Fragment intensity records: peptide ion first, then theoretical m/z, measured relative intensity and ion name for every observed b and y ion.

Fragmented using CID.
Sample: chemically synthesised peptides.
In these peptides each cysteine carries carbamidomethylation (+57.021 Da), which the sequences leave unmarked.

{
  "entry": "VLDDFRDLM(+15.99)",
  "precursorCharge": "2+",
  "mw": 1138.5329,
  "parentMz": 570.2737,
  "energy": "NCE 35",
  "ms2": [
  {"MZ": 166.053, "rel_int": 3, "label": "y1+"},
  {"MZ": 213.160, "rel_int": 17, "label": "b2+"},
  {"MZ": 279.137, "rel_int": 3, "label": "y2+"},
  {"MZ": 328.187, "rel_int": 6, "label": "b3+"},
  {"MZ": 394.164, "rel_int": 2, "label": "y3+"},
  {"MZ": 443.214, "rel_int": 7, "label": "b4+"},
  {"MZ": 464.197, "rel_int": 4, "label": "y7++"},
  {"MZ": 487.751, "rel_int": 3, "label": "b8++"},
  {"MZ": 520.740, "rel_int": 15, "label": "y8++"},
  {"MZ": 550.265, "rel_int": 11, "label": "y4+"},
  {"MZ": 590.282, "rel_int": 2, "label": "b5+"},
  {"MZ": 697.334, "rel_int": 14, "label": "y5+"},
  {"MZ": 746.383, "rel_int": 5, "label": "b6+"},
  {"MZ": 812.361, "rel_int": 17, "label": "y6+"},
  {"MZ": 861.410, "rel_int": 5, "label": "b7+"},
  {"MZ": 927.388, "rel_int": 100, "label": "y7+"},
  {"MZ": 974.494, "rel_int": 28, "label": "b8+"},
  {"MZ": 1040.472, "rel_int": 4, "label": "y8+"}
]
}

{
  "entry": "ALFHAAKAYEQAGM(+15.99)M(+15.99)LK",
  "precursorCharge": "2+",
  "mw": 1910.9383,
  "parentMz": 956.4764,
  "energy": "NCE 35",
  "ms2": [
  {"MZ": 407.232, "rel_int": 13, "label": "y3+"},
  {"MZ": 469.256, "rel_int": 20, "label": "b4+"},
  {"MZ": 470.217, "rel_int": 7, "label": "y8++"},
  {"MZ": 487.266, "rel_int": 3, "label": "b9++"},
  {"MZ": 540.293, "rel_int": 67, "label": "b5+"},
  {"MZ": 554.268, "rel_int": 13, "label": "y4+"},
  {"MZ": 611.330, "rel_int": 90, "label": "b6+"},
  {"MZ": 682.326, "rel_int": 20, "label": "y6+"},
  {"MZ": 686.834, "rel_int": 7, "label": "y12++"},
  {"MZ": 722.352, "rel_int": 10, "label": "y13++"},
  {"MZ": 739.425, "rel_int": 53, "label": "b7+"},
  {"MZ": 753.364, "rel_int": 13, "label": "b14++"},
  {"MZ": 790.882, "rel_int": 57, "label": "y14++"},
  {"MZ": 810.462, "rel_int": 80, "label": "b8+"},
  {"MZ": 826.882, "rel_int": 27, "label": "b15++"},
  {"MZ": 864.416, "rel_int": 33, "label": "y15++"},
  {"MZ": 883.424, "rel_int": 50, "label": "b16++"},
  {"MZ": 920.958, "rel_int": 17, "label": "y16++"},
  {"MZ": 939.427, "rel_int": 60, "label": "y8+"},
  {"MZ": 973.525, "rel_int": 33, "label": "b9+"},
  {"MZ": 1102.568, "rel_int": 100, "label": "b10+"},
  {"MZ": 1173.528, "rel_int": 80, "label": "y10+"},
  {"MZ": 1230.627, "rel_int": 30, "label": "b11+"},
  {"MZ": 1301.664, "rel_int": 67, "label": "b12+"},
  {"MZ": 1358.685, "rel_int": 10, "label": "b13+"},
  {"MZ": 1372.660, "rel_int": 43, "label": "y12+"},
  {"MZ": 1443.697, "rel_int": 27, "label": "y13+"},
  {"MZ": 1505.721, "rel_int": 7, "label": "b14+"}
]
}

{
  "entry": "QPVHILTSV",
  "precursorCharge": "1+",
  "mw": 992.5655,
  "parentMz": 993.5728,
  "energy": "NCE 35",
  "ms2": [
  {"MZ": 462.246, "rel_int": 5, "label": "b4+"},
  {"MZ": 532.334, "rel_int": 5, "label": "y5+"},
  {"MZ": 575.330, "rel_int": 27, "label": "b5+"},
  {"MZ": 669.393, "rel_int": 100, "label": "y6+"},
  {"MZ": 688.414, "rel_int": 30, "label": "b6+"},
  {"MZ": 768.461, "rel_int": 32, "label": "y7+"},
  {"MZ": 789.462, "rel_int": 45, "label": "b7+"},
  {"MZ": 865.514, "rel_int": 8, "label": "y8+"},
  {"MZ": 876.494, "rel_int": 83, "label": "b8+"}
]
}

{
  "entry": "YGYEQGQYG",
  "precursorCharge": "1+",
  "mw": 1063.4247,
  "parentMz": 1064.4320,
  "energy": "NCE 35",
  "ms2": [
  {"MZ": 384.155, "rel_int": 3, "label": "b3+"},
  {"MZ": 424.183, "rel_int": 2, "label": "y4+"},
  {"MZ": 513.198, "rel_int": 11, "label": "b4+"},
  {"MZ": 552.241, "rel_int": 21, "label": "y5+"},
  {"MZ": 641.257, "rel_int": 23, "label": "b5+"},
  {"MZ": 681.284, "rel_int": 11, "label": "y6+"},
  {"MZ": 698.278, "rel_int": 10, "label": "b6+"},
  {"MZ": 826.337, "rel_int": 77, "label": "b7+"},
  {"MZ": 844.347, "rel_int": 9, "label": "y7+"},
  {"MZ": 901.369, "rel_int": 4, "label": "y8+"},
  {"MZ": 989.400, "rel_int": 100, "label": "b8+"}
]
}

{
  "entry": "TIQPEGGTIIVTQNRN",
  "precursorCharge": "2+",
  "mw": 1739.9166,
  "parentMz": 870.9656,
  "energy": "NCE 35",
  "ms2": [
  {"MZ": 343.198, "rel_int": 13, "label": "b3+"},
  {"MZ": 403.205, "rel_int": 6, "label": "y3+"},
  {"MZ": 479.277, "rel_int": 1, "label": "y8++"},
  {"MZ": 531.263, "rel_int": 8, "label": "y4+"},
  {"MZ": 569.293, "rel_int": 3, "label": "b5+"},
  {"MZ": 586.823, "rel_int": 1, "label": "y11++"},
  {"MZ": 626.314, "rel_int": 4, "label": "b6+"},
  {"MZ": 632.311, "rel_int": 44, "label": "y5+"},
  {"MZ": 651.344, "rel_int": 2, "label": "y12++"},
  {"MZ": 683.336, "rel_int": 4, "label": "b7+"},
  {"MZ": 699.870, "rel_int": 100, "label": "y13++"},
  {"MZ": 731.379, "rel_int": 29, "label": "y6+"},
  {"MZ": 763.900, "rel_int": 72, "label": "y14++"},
  {"MZ": 784.384, "rel_int": 7, "label": "b8+"},
  {"MZ": 804.939, "rel_int": 17, "label": "b15++"},
  {"MZ": 820.442, "rel_int": 4, "label": "y15++"},
  {"MZ": 844.464, "rel_int": 33, "label": "y7+"},
  {"MZ": 897.468, "rel_int": 7, "label": "b9+"},
  {"MZ": 957.548, "rel_int": 9, "label": "y8+"},
  {"MZ": 1010.552, "rel_int": 11, "label": "b10+"},
  {"MZ": 1058.595, "rel_int": 4, "label": "y9+"},
  {"MZ": 1109.620, "rel_int": 14, "label": "b11+"},
  {"MZ": 1115.617, "rel_int": 6, "label": "y10+"},
  {"MZ": 1172.638, "rel_int": 9, "label": "y11+"},
  {"MZ": 1210.668, "rel_int": 3, "label": "b12+"},
  {"MZ": 1301.681, "rel_int": 1, "label": "y12+"},
  {"MZ": 1338.726, "rel_int": 2, "label": "b13+"},
  {"MZ": 1398.734, "rel_int": 63, "label": "y13+"},
  {"MZ": 1526.792, "rel_int": 2, "label": "y14+"}
]
}

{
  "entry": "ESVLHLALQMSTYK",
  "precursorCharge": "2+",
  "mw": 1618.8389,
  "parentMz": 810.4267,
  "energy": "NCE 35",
  "ms2": [
  {"MZ": 310.176, "rel_int": 4, "label": "y2+"},
  {"MZ": 316.150, "rel_int": 4, "label": "b3+"},
  {"MZ": 411.224, "rel_int": 8, "label": "y3+"},
  {"MZ": 429.234, "rel_int": 2, "label": "b4+"},
  {"MZ": 498.256, "rel_int": 12, "label": "y4+"},
  {"MZ": 561.802, "rel_int": 2, "label": "b10++"},
  {"MZ": 566.293, "rel_int": 23, "label": "b5+"},
  {"MZ": 596.313, "rel_int": 47, "label": "y10++"},
  {"MZ": 629.296, "rel_int": 18, "label": "y5+"},
  {"MZ": 652.855, "rel_int": 28, "label": "y11++"},
  {"MZ": 679.377, "rel_int": 41, "label": "b6+"},
  {"MZ": 702.389, "rel_int": 9, "label": "y12++"},
  {"MZ": 737.374, "rel_int": 7, "label": "b13++"},
  {"MZ": 745.905, "rel_int": 19, "label": "y13++"},
  {"MZ": 750.414, "rel_int": 19, "label": "b7+"},
  {"MZ": 757.355, "rel_int": 22, "label": "y6+"},
  {"MZ": 863.499, "rel_int": 16, "label": "b8+"},
  {"MZ": 870.439, "rel_int": 39, "label": "y7+"},
  {"MZ": 941.476, "rel_int": 100, "label": "y8+"},
  {"MZ": 991.557, "rel_int": 13, "label": "b9+"},
  {"MZ": 1054.560, "rel_int": 77, "label": "y9+"},
  {"MZ": 1122.598, "rel_int": 11, "label": "b10+"},
  {"MZ": 1191.619, "rel_int": 56, "label": "y10+"},
  {"MZ": 1209.630, "rel_int": 6, "label": "b11+"},
  {"MZ": 1304.703, "rel_int": 7, "label": "y11+"},
  {"MZ": 1310.677, "rel_int": 1, "label": "b12+"},
  {"MZ": 1473.741, "rel_int": 7, "label": "b13+"}
]
}

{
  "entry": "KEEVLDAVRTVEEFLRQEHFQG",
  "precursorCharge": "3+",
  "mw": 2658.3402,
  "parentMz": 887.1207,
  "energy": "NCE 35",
  "ms2": [
  {"MZ": 300.174, "rel_int": 1, "label": "b5++"},
  {"MZ": 351.166, "rel_int": 6, "label": "y3+"},
  {"MZ": 357.687, "rel_int": 1, "label": "b6++"},
  {"MZ": 387.187, "rel_int": 2, "label": "b3+"},
  {"MZ": 442.740, "rel_int": 2, "label": "b8++"},
  {"MZ": 486.256, "rel_int": 3, "label": "b4+"},
  {"MZ": 488.225, "rel_int": 7, "label": "y4+"},
  {"MZ": 507.759, "rel_int": 2, "label": "y8++"},
  {"MZ": 520.790, "rel_int": 2, "label": "b9++"},
  {"MZ": 571.314, "rel_int": 4, "label": "b10++"},
  {"MZ": 581.294, "rel_int": 7, "label": "y9++"},
  {"MZ": 599.340, "rel_int": 7, "label": "b5+"},
  {"MZ": 617.268, "rel_int": 4, "label": "y5+"},
  {"MZ": 620.848, "rel_int": 4, "label": "b11++"},
  {"MZ": 645.815, "rel_int": 6, "label": "y10++"},
  {"MZ": 685.370, "rel_int": 8, "label": "b12++"},
  {"MZ": 710.336, "rel_int": 5, "label": "y11++"},
  {"MZ": 714.367, "rel_int": 18, "label": "b6+"},
  {"MZ": 745.326, "rel_int": 6, "label": "y6+"},
  {"MZ": 749.891, "rel_int": 7, "label": "b13++"},
  {"MZ": 759.870, "rel_int": 2, "label": "y12++"},
  {"MZ": 785.404, "rel_int": 14, "label": "b7+"},
  {"MZ": 810.394, "rel_int": 28, "label": "y13++"},
  {"MZ": 823.425, "rel_int": 16, "label": "b14++"},
  {"MZ": 879.967, "rel_int": 2, "label": "b15++"},
  {"MZ": 901.427, "rel_int": 7, "label": "y7+"},
  {"MZ": 937.979, "rel_int": 5, "label": "y15++"},
  {"MZ": 958.018, "rel_int": 9, "label": "b16++"},
  {"MZ": 973.498, "rel_int": 61, "label": "y16++"},
  {"MZ": 1014.512, "rel_int": 9, "label": "y8+"},
  {"MZ": 1022.047, "rel_int": 7, "label": "b17++"},
  {"MZ": 1031.011, "rel_int": 19, "label": "y17++"},
  {"MZ": 1040.573, "rel_int": 3, "label": "b9+"},
  {"MZ": 1086.568, "rel_int": 51, "label": "b18++"},
  {"MZ": 1087.553, "rel_int": 57, "label": "y18++"},
  {"MZ": 1137.087, "rel_int": 29, "label": "y19++"},
  {"MZ": 1141.621, "rel_int": 9, "label": "b10+"},
  {"MZ": 1155.098, "rel_int": 100, "label": "b19++"},
  {"MZ": 1161.580, "rel_int": 7, "label": "y9+"},
  {"MZ": 1201.609, "rel_int": 52, "label": "y20++"},
  {"MZ": 1228.632, "rel_int": 61, "label": "b20++"},
  {"MZ": 1240.690, "rel_int": 2, "label": "b11+"},
  {"MZ": 1266.130, "rel_int": 59, "label": "y21++"},
  {"MZ": 1290.623, "rel_int": 5, "label": "y10+"},
  {"MZ": 1292.661, "rel_int": 1, "label": "b21++"},
  {"MZ": 1369.732, "rel_int": 4, "label": "b12+"},
  {"MZ": 1419.665, "rel_int": 3, "label": "y11+"},
  {"MZ": 1498.775, "rel_int": 4, "label": "b13+"}
]
}

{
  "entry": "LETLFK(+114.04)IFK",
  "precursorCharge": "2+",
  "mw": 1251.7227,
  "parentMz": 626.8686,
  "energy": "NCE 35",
  "ms2": [
  {"MZ": 243.134, "rel_int": 38, "label": "b2+"},
  {"MZ": 294.181, "rel_int": 19, "label": "y2+"},
  {"MZ": 325.205, "rel_int": 2, "label": "y4++"},
  {"MZ": 344.182, "rel_int": 41, "label": "b3+"},
  {"MZ": 398.739, "rel_int": 11, "label": "y5++"},
  {"MZ": 407.265, "rel_int": 27, "label": "y3+"},
  {"MZ": 423.740, "rel_int": 10, "label": "b6++"},
  {"MZ": 455.281, "rel_int": 18, "label": "y6++"},
  {"MZ": 457.266, "rel_int": 14, "label": "b4+"},
  {"MZ": 480.282, "rel_int": 12, "label": "b7++"},
  {"MZ": 505.805, "rel_int": 44, "label": "y7++"},
  {"MZ": 553.816, "rel_int": 6, "label": "b8++"},
  {"MZ": 570.327, "rel_int": 40, "label": "y8++"},
  {"MZ": 604.334, "rel_int": 70, "label": "b5+"},
  {"MZ": 649.403, "rel_int": 38, "label": "y4+"},
  {"MZ": 796.472, "rel_int": 84, "label": "y5+"},
  {"MZ": 846.472, "rel_int": 23, "label": "b6+"},
  {"MZ": 909.556, "rel_int": 85, "label": "y6+"},
  {"MZ": 959.556, "rel_int": 22, "label": "b7+"},
  {"MZ": 1010.603, "rel_int": 100, "label": "y7+"},
  {"MZ": 1106.625, "rel_int": 29, "label": "b8+"},
  {"MZ": 1139.646, "rel_int": 7, "label": "y8+"}
]
}

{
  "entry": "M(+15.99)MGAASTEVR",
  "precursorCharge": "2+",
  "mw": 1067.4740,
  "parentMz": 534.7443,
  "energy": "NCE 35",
  "ms2": [
  {"MZ": 175.119, "rel_int": 13, "label": "y1+"},
  {"MZ": 274.187, "rel_int": 16, "label": "y2+"},
  {"MZ": 279.083, "rel_int": 28, "label": "b2+"},
  {"MZ": 336.105, "rel_int": 16, "label": "b3+"},
  {"MZ": 395.706, "rel_int": 7, "label": "y8++"},
  {"MZ": 403.230, "rel_int": 8, "label": "y3+"},
  {"MZ": 407.142, "rel_int": 30, "label": "b4+"},
  {"MZ": 461.227, "rel_int": 11, "label": "y9++"},
  {"MZ": 478.179, "rel_int": 34, "label": "b5+"},
  {"MZ": 504.278, "rel_int": 31, "label": "y4+"},
  {"MZ": 565.211, "rel_int": 3, "label": "b6+"},
  {"MZ": 591.310, "rel_int": 44, "label": "y5+"},
  {"MZ": 662.347, "rel_int": 66, "label": "y6+"},
  {"MZ": 666.259, "rel_int": 3, "label": "b7+"},
  {"MZ": 733.384, "rel_int": 30, "label": "y7+"},
  {"MZ": 790.405, "rel_int": 100, "label": "y8+"},
  {"MZ": 795.301, "rel_int": 5, "label": "b8+"},
  {"MZ": 894.370, "rel_int": 10, "label": "b9+"},
  {"MZ": 921.446, "rel_int": 7, "label": "y9+"}
]
}

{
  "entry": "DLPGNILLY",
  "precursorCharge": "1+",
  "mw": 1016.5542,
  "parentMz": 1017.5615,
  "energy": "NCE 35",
  "ms2": [
  {"MZ": 497.235, "rel_int": 1, "label": "b5+"},
  {"MZ": 610.320, "rel_int": 14, "label": "b6+"},
  {"MZ": 723.404, "rel_int": 18, "label": "b7+"},
  {"MZ": 789.451, "rel_int": 100, "label": "y7+"},
  {"MZ": 836.488, "rel_int": 60, "label": "b8+"},
  {"MZ": 902.535, "rel_int": 1, "label": "y8+"}
]
}

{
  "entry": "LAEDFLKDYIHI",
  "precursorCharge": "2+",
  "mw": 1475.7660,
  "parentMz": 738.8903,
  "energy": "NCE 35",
  "ms2": [
  {"MZ": 269.161, "rel_int": 21, "label": "y2+"},
  {"MZ": 314.171, "rel_int": 1, "label": "b3+"},
  {"MZ": 382.245, "rel_int": 3, "label": "y3+"},
  {"MZ": 429.198, "rel_int": 5, "label": "b4+"},
  {"MZ": 524.795, "rel_int": 6, "label": "y8++"},
  {"MZ": 545.308, "rel_int": 13, "label": "y4+"},
  {"MZ": 548.271, "rel_int": 5, "label": "b9++"},
  {"MZ": 576.266, "rel_int": 9, "label": "b5+"},
  {"MZ": 582.308, "rel_int": 13, "label": "y9++"},
  {"MZ": 604.814, "rel_int": 1, "label": "b10++"},
  {"MZ": 646.830, "rel_int": 23, "label": "y10++"},
  {"MZ": 660.335, "rel_int": 16, "label": "y5+"},
  {"MZ": 673.343, "rel_int": 100, "label": "b11++"},
  {"MZ": 682.348, "rel_int": 72, "label": "y11++"},
  {"MZ": 689.350, "rel_int": 12, "label": "b6+"},
  {"MZ": 788.430, "rel_int": 21, "label": "y6+"},
  {"MZ": 817.445, "rel_int": 4, "label": "b7+"},
  {"MZ": 901.514, "rel_int": 14, "label": "y7+"},
  {"MZ": 932.472, "rel_int": 19, "label": "b8+"},
  {"MZ": 1048.583, "rel_int": 11, "label": "y8+"},
  {"MZ": 1095.536, "rel_int": 12, "label": "b9+"},
  {"MZ": 1163.609, "rel_int": 6, "label": "y9+"},
  {"MZ": 1208.620, "rel_int": 66, "label": "b10+"},
  {"MZ": 1292.652, "rel_int": 3, "label": "y10+"},
  {"MZ": 1345.679, "rel_int": 1, "label": "b11+"}
]
}

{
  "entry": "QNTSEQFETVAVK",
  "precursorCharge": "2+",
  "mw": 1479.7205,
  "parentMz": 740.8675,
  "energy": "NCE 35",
  "ms2": [
  {"MZ": 243.109, "rel_int": 11, "label": "b2+"},
  {"MZ": 246.181, "rel_int": 13, "label": "y2+"},
  {"MZ": 317.218, "rel_int": 50, "label": "y3+"},
  {"MZ": 323.692, "rel_int": 5, "label": "y6++"},
  {"MZ": 344.156, "rel_int": 7, "label": "b3+"},
  {"MZ": 397.226, "rel_int": 6, "label": "y7++"},
  {"MZ": 416.287, "rel_int": 23, "label": "y4+"},
  {"MZ": 431.188, "rel_int": 2, "label": "b4+"},
  {"MZ": 461.256, "rel_int": 5, "label": "y8++"},
  {"MZ": 517.334, "rel_int": 49, "label": "y5+"},
  {"MZ": 525.777, "rel_int": 13, "label": "y9++"},
  {"MZ": 560.231, "rel_int": 33, "label": "b5+"},
  {"MZ": 569.293, "rel_int": 13, "label": "y10++"},
  {"MZ": 619.817, "rel_int": 13, "label": "y11++"},
  {"MZ": 646.377, "rel_int": 88, "label": "y6+"},
  {"MZ": 676.838, "rel_int": 27, "label": "y12++"},
  {"MZ": 688.290, "rel_int": 16, "label": "b6+"},
  {"MZ": 793.445, "rel_int": 73, "label": "y7+"},
  {"MZ": 835.358, "rel_int": 7, "label": "b7+"},
  {"MZ": 921.504, "rel_int": 100, "label": "y8+"},
  {"MZ": 964.401, "rel_int": 7, "label": "b8+"},
  {"MZ": 1050.547, "rel_int": 30, "label": "y9+"},
  {"MZ": 1065.448, "rel_int": 2, "label": "b9+"},
  {"MZ": 1137.579, "rel_int": 38, "label": "y10+"},
  {"MZ": 1164.517, "rel_int": 7, "label": "b10+"},
  {"MZ": 1235.554, "rel_int": 5, "label": "b11+"},
  {"MZ": 1238.626, "rel_int": 31, "label": "y11+"},
  {"MZ": 1334.622, "rel_int": 5, "label": "b12+"}
]
}

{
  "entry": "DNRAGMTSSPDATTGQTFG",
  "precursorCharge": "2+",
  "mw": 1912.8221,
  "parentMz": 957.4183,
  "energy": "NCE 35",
  "ms2": [
  {"MZ": 324.155, "rel_int": 3, "label": "y3+"},
  {"MZ": 386.178, "rel_int": 6, "label": "b3+"},
  {"MZ": 452.214, "rel_int": 3, "label": "y4+"},
  {"MZ": 457.215, "rel_int": 4, "label": "b4+"},
  {"MZ": 460.698, "rel_int": 2, "label": "b9++"},
  {"MZ": 509.235, "rel_int": 4, "label": "y5+"},
  {"MZ": 514.237, "rel_int": 5, "label": "b5+"},
  {"MZ": 602.257, "rel_int": 2, "label": "b12++"},
  {"MZ": 610.283, "rel_int": 10, "label": "y6+"},
  {"MZ": 645.277, "rel_int": 22, "label": "b6+"},
  {"MZ": 652.780, "rel_int": 1, "label": "b13++"},
  {"MZ": 703.304, "rel_int": 3, "label": "b14++"},
  {"MZ": 711.331, "rel_int": 17, "label": "y7+"},
  {"MZ": 731.815, "rel_int": 2, "label": "b15++"},
  {"MZ": 746.325, "rel_int": 20, "label": "b7+"},
  {"MZ": 782.368, "rel_int": 10, "label": "y8+"},
  {"MZ": 795.844, "rel_int": 18, "label": "b16++"},
  {"MZ": 833.357, "rel_int": 36, "label": "b8+"},
  {"MZ": 842.883, "rel_int": 11, "label": "y17++"},
  {"MZ": 846.368, "rel_int": 43, "label": "b17++"},
  {"MZ": 897.395, "rel_int": 6, "label": "y9+"},
  {"MZ": 899.905, "rel_int": 39, "label": "y18++"},
  {"MZ": 919.902, "rel_int": 61, "label": "b18++"},
  {"MZ": 920.389, "rel_int": 100, "label": "b9+"},
  {"MZ": 994.448, "rel_int": 64, "label": "y10+"},
  {"MZ": 1017.442, "rel_int": 4, "label": "b10+"},
  {"MZ": 1081.480, "rel_int": 22, "label": "y11+"},
  {"MZ": 1132.469, "rel_int": 16, "label": "b11+"},
  {"MZ": 1168.512, "rel_int": 12, "label": "y12+"},
  {"MZ": 1203.506, "rel_int": 30, "label": "b12+"},
  {"MZ": 1269.559, "rel_int": 19, "label": "y13+"},
  {"MZ": 1304.554, "rel_int": 29, "label": "b13+"},
  {"MZ": 1400.600, "rel_int": 4, "label": "y14+"},
  {"MZ": 1405.601, "rel_int": 22, "label": "b14+"},
  {"MZ": 1457.621, "rel_int": 5, "label": "y15+"},
  {"MZ": 1462.623, "rel_int": 8, "label": "b15+"},
  {"MZ": 1528.658, "rel_int": 7, "label": "y16+"},
  {"MZ": 1590.681, "rel_int": 15, "label": "b16+"},
  {"MZ": 1691.729, "rel_int": 1, "label": "b17+"}
]
}